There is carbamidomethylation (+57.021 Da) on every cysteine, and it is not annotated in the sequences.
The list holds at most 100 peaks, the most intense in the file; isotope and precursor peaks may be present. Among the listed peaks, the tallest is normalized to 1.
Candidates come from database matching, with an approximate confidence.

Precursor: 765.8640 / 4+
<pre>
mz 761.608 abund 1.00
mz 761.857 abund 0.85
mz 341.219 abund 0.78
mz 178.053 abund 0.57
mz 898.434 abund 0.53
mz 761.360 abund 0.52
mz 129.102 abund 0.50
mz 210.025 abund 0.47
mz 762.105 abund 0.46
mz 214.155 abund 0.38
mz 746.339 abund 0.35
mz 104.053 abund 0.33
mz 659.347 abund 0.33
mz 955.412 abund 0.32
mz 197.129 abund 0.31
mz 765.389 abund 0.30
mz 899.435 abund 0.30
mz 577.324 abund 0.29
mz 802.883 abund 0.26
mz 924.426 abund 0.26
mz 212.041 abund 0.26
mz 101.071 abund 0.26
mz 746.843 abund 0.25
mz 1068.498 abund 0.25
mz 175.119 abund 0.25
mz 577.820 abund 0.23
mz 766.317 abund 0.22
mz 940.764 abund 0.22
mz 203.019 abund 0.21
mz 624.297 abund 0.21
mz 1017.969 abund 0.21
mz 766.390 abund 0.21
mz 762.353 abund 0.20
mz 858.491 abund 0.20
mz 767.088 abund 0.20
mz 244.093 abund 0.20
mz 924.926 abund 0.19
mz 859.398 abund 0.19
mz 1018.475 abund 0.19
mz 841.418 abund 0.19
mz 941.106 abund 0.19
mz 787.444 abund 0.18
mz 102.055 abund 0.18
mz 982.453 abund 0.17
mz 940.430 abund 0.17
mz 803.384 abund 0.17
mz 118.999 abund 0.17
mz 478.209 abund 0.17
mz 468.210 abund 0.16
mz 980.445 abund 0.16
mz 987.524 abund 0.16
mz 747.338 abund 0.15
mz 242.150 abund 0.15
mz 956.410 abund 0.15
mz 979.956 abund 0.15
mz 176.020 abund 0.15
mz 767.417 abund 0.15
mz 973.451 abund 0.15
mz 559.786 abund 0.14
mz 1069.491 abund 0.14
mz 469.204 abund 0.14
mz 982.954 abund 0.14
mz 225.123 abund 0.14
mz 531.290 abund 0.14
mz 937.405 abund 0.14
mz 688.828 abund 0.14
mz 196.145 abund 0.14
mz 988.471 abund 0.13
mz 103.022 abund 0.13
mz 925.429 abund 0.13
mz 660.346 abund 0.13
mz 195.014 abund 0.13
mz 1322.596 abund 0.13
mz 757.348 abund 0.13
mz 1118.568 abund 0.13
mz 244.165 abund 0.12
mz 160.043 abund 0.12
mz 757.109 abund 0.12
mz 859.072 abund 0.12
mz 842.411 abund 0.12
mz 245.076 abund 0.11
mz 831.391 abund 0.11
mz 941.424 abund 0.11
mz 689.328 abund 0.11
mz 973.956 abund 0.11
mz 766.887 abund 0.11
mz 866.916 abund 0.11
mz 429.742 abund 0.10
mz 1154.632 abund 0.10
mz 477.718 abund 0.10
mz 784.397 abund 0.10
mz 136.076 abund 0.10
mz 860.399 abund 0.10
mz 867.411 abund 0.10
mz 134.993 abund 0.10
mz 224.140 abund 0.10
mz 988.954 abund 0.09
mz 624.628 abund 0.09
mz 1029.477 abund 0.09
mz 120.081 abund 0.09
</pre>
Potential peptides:
- QLEDERNSLQDQLDEEMEAKQNLER: 0.99
Modified residues: none | Calculated mass: 3059.4102 Da | Bonds covered: 15 of 24 | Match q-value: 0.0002 | From protein: Myosin-11 (Myh11, O08638) | Position in protein: 1340-1364 | Precursor neutral mass: 3059.427 Da
Peak assignments:
101.071	a_1
102.055	immonium E
104.053	immonium M
175.119	y_1
214.155	a_2
224.140	b_2-H2O
225.123	b_2-NH3
242.150	b_2
244.093	int QD
245.076	int ED
429.742	y_7(2+)
468.210	b_4-H2O
477.718	b_8-H2O(2+)
478.209	b_8-NH3(2+)
531.290	y_4
559.786	y_9(2+)
659.347	y_5
660.346	y_5 isotope
688.828	y_11(2+)
689.328	y_11(2+) isotope
746.339	y_12(2+)
746.843	y_12(2+) isotope
747.338	y_12(2+) 2nd isotope
761.360	prec-H2O(4+)
761.608	prec-NH3(4+)
761.857	prec-NH3(4+) isotope
762.105	prec-NH3(4+) 2nd isotope
762.353	prec-NH3(4+) 3rd isotope
787.444	y_6
802.883	y_13(2+)
803.384	y_13(2+) isotope
858.491	y_7
859.072	y_21(3+)
859.398	y_21(3+) isotope
866.916	y_14(2+)
867.411	y_14(2+) isotope
924.426	y_15(2+)
924.926	y_15(2+) isotope
925.429	y_15(2+) 2nd isotope
940.430	y_23(3+)
940.764	y_23(3+) isotope
941.106	y_23(3+) 2nd isotope
955.412	b_8-NH3
956.410	b_8-NH3 isotope
987.524	y_8
1068.498	b_9-NH3
1118.568	y_9
1322.596	b_22(2+)
Further peaks fit a co-eluting peptide: MCSLHDQLSHLPLEGSTGAMGGGSNGGAPPK (4+, m/z 766.61): y_2 244.165, y_3 341.219, y_9 784.397, y_10 841.418, y_11 898.434, y_12 1029.477

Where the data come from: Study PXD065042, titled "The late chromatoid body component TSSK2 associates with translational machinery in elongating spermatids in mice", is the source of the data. Origin (species): Mus musculus. For digestion, trypsin was used. The spectra come from Q Exactive HF, and fragmentation was by HCD.